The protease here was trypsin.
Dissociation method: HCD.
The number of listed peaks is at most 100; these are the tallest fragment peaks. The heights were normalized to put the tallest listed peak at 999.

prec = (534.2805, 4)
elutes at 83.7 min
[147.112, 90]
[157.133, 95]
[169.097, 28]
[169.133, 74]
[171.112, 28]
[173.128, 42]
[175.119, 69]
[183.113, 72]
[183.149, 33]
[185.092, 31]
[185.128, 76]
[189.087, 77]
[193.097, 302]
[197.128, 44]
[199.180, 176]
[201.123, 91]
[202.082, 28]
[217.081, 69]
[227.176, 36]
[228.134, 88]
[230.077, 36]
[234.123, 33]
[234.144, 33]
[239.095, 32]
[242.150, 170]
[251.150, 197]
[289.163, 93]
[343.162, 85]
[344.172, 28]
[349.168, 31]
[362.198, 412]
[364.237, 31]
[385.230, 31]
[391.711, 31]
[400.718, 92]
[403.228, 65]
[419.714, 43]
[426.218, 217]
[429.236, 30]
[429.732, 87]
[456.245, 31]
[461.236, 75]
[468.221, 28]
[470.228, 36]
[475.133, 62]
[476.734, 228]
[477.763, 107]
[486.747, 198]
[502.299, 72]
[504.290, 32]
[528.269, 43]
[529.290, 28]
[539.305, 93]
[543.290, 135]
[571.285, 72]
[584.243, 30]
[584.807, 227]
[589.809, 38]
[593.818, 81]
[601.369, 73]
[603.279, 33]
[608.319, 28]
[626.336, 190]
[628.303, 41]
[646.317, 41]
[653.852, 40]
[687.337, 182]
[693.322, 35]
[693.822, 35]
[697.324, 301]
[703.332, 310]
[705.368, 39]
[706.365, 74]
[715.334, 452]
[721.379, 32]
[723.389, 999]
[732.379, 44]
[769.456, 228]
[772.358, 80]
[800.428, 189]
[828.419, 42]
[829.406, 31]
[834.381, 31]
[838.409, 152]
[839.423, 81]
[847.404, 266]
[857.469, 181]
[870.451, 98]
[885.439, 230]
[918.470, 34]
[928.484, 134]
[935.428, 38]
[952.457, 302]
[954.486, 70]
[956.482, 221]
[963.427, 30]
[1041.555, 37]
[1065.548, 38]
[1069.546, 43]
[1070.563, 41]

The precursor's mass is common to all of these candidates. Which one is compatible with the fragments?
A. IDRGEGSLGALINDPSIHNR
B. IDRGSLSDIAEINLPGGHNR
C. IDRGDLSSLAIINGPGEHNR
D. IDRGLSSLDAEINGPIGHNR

Candidate A, IDRGEGSLGALINDPSIHNR. A count of matched b and y ions gives 22 for A, 3 for B, 3 for C and 4 for D.

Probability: 0.99
Marked peaks: 175.119 -> y1 | 289.163 -> y2 | 426.218 -> y3 | 539.305 -> y4 | 626.336 -> y5 | 723.389 -> y6 | 362.198 -> y6^2 | 838.409 -> y7 | 419.714 -> y7^2 | 952.457 -> y8 | 476.734 -> y8^2 | 1065.548 -> y9 | 589.809 -> y10^2 | 653.852 -> y12^2 | 571.285 -> b5 | 628.303 -> b6 | 715.334 -> b7 | 828.419 -> b8 | 885.439 -> b9 | 956.482 -> b10 | 1069.546 -> b11 | 706.365 -> b14^2 | 608.319 -> y5-H2O | 705.368 -> y6-H2O | 935.428 -> y8-NH3 | 468.221 -> y8-NH3^2 | 697.324 -> b7-H2O | 349.168 -> b7-H2O^2 | 470.228 -> b10-NH3^2 | 201.123 -> a2 | 543.290 -> a5 | 687.337 -> a7 | 800.428 -> a8 | 928.484 -> a10 | 157.133 -> internal AL-CO | 171.112 -> internal LG | 185.092 -> internal PS | 185.128 -> internal AL | 199.180 -> internal LI-CO | 202.082 -> internal ND-CO | 227.176 -> internal LI | 228.134 -> internal IN | 230.077 -> internal ND | 242.150 -> internal LGA | 251.150 -> internal IH | 343.162 -> internal IND | 456.245 -> internal LIND